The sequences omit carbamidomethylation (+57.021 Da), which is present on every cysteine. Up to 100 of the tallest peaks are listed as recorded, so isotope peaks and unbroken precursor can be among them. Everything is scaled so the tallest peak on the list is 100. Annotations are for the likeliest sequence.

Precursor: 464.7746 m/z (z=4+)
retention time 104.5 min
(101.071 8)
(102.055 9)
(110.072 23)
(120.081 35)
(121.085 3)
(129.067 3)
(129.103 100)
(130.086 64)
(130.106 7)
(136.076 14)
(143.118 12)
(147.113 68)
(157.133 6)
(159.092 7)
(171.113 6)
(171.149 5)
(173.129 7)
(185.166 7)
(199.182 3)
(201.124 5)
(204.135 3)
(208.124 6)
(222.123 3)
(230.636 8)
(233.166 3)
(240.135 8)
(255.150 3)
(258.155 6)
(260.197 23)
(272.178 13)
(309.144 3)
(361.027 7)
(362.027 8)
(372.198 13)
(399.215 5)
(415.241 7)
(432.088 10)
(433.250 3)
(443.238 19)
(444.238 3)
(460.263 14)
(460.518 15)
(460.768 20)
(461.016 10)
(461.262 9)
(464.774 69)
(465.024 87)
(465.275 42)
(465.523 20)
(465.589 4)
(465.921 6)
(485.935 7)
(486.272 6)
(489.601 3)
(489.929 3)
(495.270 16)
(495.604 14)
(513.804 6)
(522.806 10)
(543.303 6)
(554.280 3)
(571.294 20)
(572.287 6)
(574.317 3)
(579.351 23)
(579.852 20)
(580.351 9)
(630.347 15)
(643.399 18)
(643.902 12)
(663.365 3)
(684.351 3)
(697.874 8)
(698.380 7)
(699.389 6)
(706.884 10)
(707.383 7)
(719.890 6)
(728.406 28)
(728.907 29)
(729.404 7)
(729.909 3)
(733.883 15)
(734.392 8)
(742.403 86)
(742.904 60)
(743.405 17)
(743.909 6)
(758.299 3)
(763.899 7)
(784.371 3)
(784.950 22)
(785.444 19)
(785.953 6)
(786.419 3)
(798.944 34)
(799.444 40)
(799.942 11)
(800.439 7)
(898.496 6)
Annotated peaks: 147.113 -> y1, 260.197 -> y2, 522.806 -> y9(2+), 579.351 -> y10(2+), 643.399 -> y11(2+), 258.155 -> b2, 372.198 -> b3, 443.238 -> b4, 222.123 -> b4(2+), 571.294 -> b5, 663.365 -> b11(2+), 706.884 -> b12(2+), 742.403 -> b13(2+), 495.270 -> b13(3+), 798.944 -> b14(2+), 129.103 -> y1-H2O, 130.086 -> y1-NH3, 513.804 -> y9-H2O(2+), 697.874 -> b12-H2O(2+), 733.883 -> b13-NH3(2+), 415.241 -> a4, 543.303 -> a5, 460.518 -> precursor-NH3(4+), 464.774 -> precursor(4+), 173.129 -> internal IS-CO, 201.124 -> internal IS, 101.071 -> immonium Q, 102.055 -> immonium E, 130.106 -> y1-H2O+i, 444.238 -> b4+i, 460.768 -> precursor-NH3(4+)+i, 461.016 -> precursor-NH3(4+)+2i, 465.024 -> precursor(4+)+i, 465.275 -> precursor(4+)+2i, 465.523 -> precursor(4+)+3i, 495.604 -> b13(3+)+i, 579.852 -> y10(2+)+i, 580.351 -> y10(2+)+2i, 643.902 -> y11(2+)+i, 698.380 -> b12-H2O(2+)+i, 707.383 -> b12(2+)+i, 734.392 -> b13-NH3(2+)+i, 742.904 -> b13(2+)+i, 743.405 -> b13(2+)+2i, 743.909 -> b13(2+)+3i, 799.444 -> b14(2+)+i, 799.942 -> b14(2+)+2i, 800.439 -> b14(2+)+3i
Interpretation: TRNAQKIDREISAILK
Conf.: very high
Bonds covered: 11 of 15 | Protein: Carboxymethylenebutenolidase homolog (CMBL, Q96DG6) | Taxon: Homo sapiens | Precursor neutral mass: 1855.069 Da | Order not fixed by the main ion series: T1-R2, D8-I11

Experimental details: The analysed material came from Homo sapiens. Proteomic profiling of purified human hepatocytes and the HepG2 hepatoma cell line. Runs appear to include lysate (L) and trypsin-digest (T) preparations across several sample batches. Sample conditions: method: Q Exactive, LC-MS/MS. Digestion enzyme: trypsin. Tandem mass spectra were obtained by HCD.